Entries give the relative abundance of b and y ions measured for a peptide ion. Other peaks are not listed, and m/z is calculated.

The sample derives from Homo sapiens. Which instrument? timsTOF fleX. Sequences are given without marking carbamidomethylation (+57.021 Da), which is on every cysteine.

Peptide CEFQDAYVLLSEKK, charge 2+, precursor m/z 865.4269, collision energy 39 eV
peak(275.208, 100) <y2>
peak(290.081, 71) <b2>
peak(404.250, 60) <y3>
peak(437.149, 52) <b3>
peak(491.282, 92) <y4>
peak(565.208, 69) <b4>
peak(604.366, 98) <y5>
peak(680.234, 70) <b5>
peak(717.451, 43) <y6>
peak(816.519, 76) <y7>
peak(914.335, 35) <b7>
peak(979.582, 69) <y8>
peak(1013.403, 56) <b8>
peak(1050.619, 77) <y9>
peak(1126.487, 69) <b9>
peak(1165.646, 60) <y10>
peak(1293.705, 25) <y11>
peak(1440.773, 12) <y12>
peak(1455.646, 24) <b12>

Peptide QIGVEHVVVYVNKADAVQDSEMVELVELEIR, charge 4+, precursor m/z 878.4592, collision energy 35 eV
peak(417.246, 100) <y3>
peak(530.330, 46) <y4>
peak(659.372, 61) <y5>
peak(664.341, 71) <b6>
peak(758.441, 78) <y6>
peak(845.422, 65) <y14++>
peak(861.962, 86) <b16++>
peak(862.478, 41) <b8>
peak(871.525, 14) <y7>
peak(1000.567, 66) <y8>
peak(1076.555, 70) <b20++>
peak(1099.636, 30) <y9>
peak(1141.077, 52) <b21++>
peak(1206.597, 71) <b22++>
peak(1320.652, 87) <b24++>

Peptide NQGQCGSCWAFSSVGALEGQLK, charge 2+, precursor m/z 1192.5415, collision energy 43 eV
peak(428.189, 32) <b4>
peak(445.277, 62) <y4>
peak(574.320, 80) <y5>
peak(588.219, 63) <b5>
peak(645.241, 13) <b6>
peak(687.404, 30) <y6>
peak(758.441, 52) <y7>
peak(815.462, 41) <y8>
peak(892.304, 73) <b8>
peak(1001.563, 37) <y10>
peak(1088.595, 100) <y11>
peak(1296.488, 13) <b11>

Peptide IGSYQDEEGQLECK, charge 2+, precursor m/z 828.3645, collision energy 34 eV
peak(307.143, 95) <y2>
peak(421.208, 100) <b4>
peak(436.186, 55) <y3>
peak(549.267, 14) <b5>
peak(549.270, 79) <y4>
peak(677.329, 89) <y5>
peak(734.350, 62) <y6>
peak(793.336, 77) <b7>
peak(863.393, 65) <y7>
peak(922.379, 27) <b8>
peak(992.435, 38) <y8>
peak(1107.459, 35) <b10>
peak(1107.462, 14) <y9>
peak(1235.521, 15) <y10>
peak(1349.586, 29) <b12>

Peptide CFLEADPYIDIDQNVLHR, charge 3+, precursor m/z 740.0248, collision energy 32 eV
peak(308.106, 32) <b2>
peak(421.190, 18) <b3>
peak(425.262, 45) <y3>
peak(441.233, 50) <y7++>
peak(497.775, 74) <y8++>
peak(550.233, 37) <b4>
peak(621.270, 32) <b5>
peak(638.373, 61) <y5>
peak(693.362, 34) <y11++>
peak(736.297, 61) <b6>
peak(741.889, 86) <y12++>
peak(766.432, 34) <y6>
peak(799.402, 7) <y13++>
peak(833.350, 34) <b7>
peak(834.921, 70) <y14++>
peak(881.459, 67) <y7>
peak(899.442, 96) <y15++>
peak(955.984, 100) <y16++>
peak(994.543, 59) <y8>
peak(996.413, 29) <b8>
peak(1109.497, 8) <b9>
peak(1109.570, 18) <y9>
peak(1224.524, 18) <b10>

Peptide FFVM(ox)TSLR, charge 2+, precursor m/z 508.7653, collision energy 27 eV
peak(295.144, 28) <b2>
peak(375.235, 33) <y3>
peak(394.213, 15) <b3>
peak(476.283, 39) <y4>
peak(623.318, 83) <y5>
peak(642.296, 19) <b5>
peak(722.387, 100) <y6>
peak(869.455, 5) <y7>

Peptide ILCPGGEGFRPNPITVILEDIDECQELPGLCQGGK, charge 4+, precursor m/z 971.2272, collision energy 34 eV
peak(387.206, 9) <b3>
peak(389.214, 11) <y4>
peak(408.705, 23) <y8++>
peak(465.247, 16) <y9++>
peak(529.769, 8) <y10++>
peak(541.280, 4) <b5>
peak(544.271, 13) <b10++>
peak(549.245, 25) <y5>
peak(593.798, 11) <y11++>
peak(649.819, 8) <b12++>
peak(662.329, 9) <y6>
peak(673.813, 8) <y12++>
peak(698.346, 6) <b13++>
peak(719.350, 10) <y7>
peak(727.344, 12) <b7>
peak(738.334, 26) <y13++>
peak(754.888, 14) <b14++>
peak(784.366, 7) <b8>
peak(795.848, 11) <y14++>
peak(805.411, 10) <b15++>
peak(816.403, 100) <y8>
peak(852.390, 4) <y15++>
peak(854.946, 21) <b16++>
peak(909.904, 13) <y16++>
peak(911.488, 20) <b17++>
peak(929.487, 25) <y9>
peak(931.434, 6) <b9>
peak(968.030, 12) <b18++>
peak(974.425, 5) <y17++>
peak(1032.551, 7) <b19++>
peak(1058.530, 23) <y10>
peak(1087.509, 3) <y19++>
peak(1090.064, 7) <b20++>
peak(1146.606, 14) <b21++>
peak(1186.589, 6) <y11>
peak(1187.567, 5) <y21++>
peak(1204.120, 5) <b22++>
peak(1268.641, 10) <b23++>
peak(1298.631, 7) <b12>
peak(1346.619, 3) <y12>
peak(1348.657, 11) <b24++>
peak(1349.657, 14) <y24++>
peak(1398.183, 5) <y25++>
peak(1412.686, 6) <b25++>
peak(1475.662, 6) <y13>
peak(1477.207, 19) <b26++>
peak(1508.768, 5) <b14>
peak(1533.749, 10) <b27++>

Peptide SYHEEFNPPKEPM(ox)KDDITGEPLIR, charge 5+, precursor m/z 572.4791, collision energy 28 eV
peak(251.103, 9) <b2>
peak(388.162, 40) <b3>
peak(401.287, 31) <y3>
peak(498.340, 100) <y4>
peak(517.204, 41) <b4>
peak(646.247, 49) <b5>
peak(684.404, 82) <y6>
peak(801.848, 61) <b13++>
peak(907.358, 15) <b7>
peak(1358.601, 32) <b11>

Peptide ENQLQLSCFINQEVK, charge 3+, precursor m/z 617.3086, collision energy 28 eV
peak(613.294, 65) <b5>
peak(617.325, 57) <y5>
peak(726.378, 100) <b6>
peak(730.409, 57) <y6>
peak(877.478, 42) <y7>
peak(973.441, 23) <b8>
peak(1037.508, 64) <y8>
peak(1120.509, 42) <b9>
peak(1124.541, 25) <y9>